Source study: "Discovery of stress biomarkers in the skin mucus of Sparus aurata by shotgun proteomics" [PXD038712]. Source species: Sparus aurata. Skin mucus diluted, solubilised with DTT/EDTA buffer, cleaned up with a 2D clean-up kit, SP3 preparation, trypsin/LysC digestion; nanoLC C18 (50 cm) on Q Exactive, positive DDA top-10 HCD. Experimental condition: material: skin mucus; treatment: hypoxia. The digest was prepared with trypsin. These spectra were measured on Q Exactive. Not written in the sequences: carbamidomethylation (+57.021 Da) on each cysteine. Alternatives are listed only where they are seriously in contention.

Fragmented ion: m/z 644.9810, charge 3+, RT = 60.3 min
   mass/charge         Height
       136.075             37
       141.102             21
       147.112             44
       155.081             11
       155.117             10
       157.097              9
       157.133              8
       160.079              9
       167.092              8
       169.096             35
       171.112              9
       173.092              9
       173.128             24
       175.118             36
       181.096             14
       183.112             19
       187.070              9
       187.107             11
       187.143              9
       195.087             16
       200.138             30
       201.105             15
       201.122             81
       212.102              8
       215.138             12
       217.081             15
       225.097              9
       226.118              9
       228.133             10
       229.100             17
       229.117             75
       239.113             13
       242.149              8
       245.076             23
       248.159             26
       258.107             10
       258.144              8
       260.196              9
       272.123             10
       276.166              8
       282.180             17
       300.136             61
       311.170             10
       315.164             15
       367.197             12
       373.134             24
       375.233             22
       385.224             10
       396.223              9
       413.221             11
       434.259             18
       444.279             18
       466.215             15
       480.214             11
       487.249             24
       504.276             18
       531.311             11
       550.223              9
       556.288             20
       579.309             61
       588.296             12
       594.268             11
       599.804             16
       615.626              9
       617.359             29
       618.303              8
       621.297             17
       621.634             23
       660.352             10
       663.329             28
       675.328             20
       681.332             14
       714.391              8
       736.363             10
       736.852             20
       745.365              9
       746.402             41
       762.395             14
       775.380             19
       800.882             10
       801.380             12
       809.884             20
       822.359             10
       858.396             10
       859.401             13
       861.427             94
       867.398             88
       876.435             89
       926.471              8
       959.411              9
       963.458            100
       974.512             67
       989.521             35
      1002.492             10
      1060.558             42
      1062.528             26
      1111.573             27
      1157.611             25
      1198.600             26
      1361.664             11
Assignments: {"y1": 175.118, "y2": 276.166, "y3": 375.233, "y4": 504.276, "y5": 617.359, "y6": 746.402, "y7": 861.427, "y8": 974.512, "y9": 1111.573, "y9^2+": 556.288, "y10": 1198.600, "y10^2+": 599.804, "y11": 1361.664, "y11^2+": 681.332, "y12^2+": 745.365, "y13^2+": 809.884, "y14^2+": 867.398, "y15^3+": 621.297, "b2": 200.138, "b3": 315.164, "b7": 822.359, "b8": 959.411, "b8^2+": 480.214, "b10^2+": 594.268, "y4-NH3": 487.249, "y12-H2O^2+": 736.363, "y12-NH3^2+": 736.852, "y13-H2O^2+": 800.882, "y13-NH3^2+": 801.380, "y14-H2O^2+": 858.396, "b2-NH3": 183.112, "internal-DEQ": 373.134, "imm. Y": 136.075, "y15^3+ 13C": 621.634}
Peptide call: AKDEQYSHLDELEVTR, 0.99
Modifications: none
Formula: C82H129N23O31
Calculated monoisotopic mass: 1931.9225 Da
Intensity explained: 38%
Bonds covered: 15 of 15
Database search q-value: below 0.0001
Source protein: Heat shock protein 4a (HSPA4, A0A671TS18)
Protein's organism: Sparus aurata
Observed mass: 1931.921 Da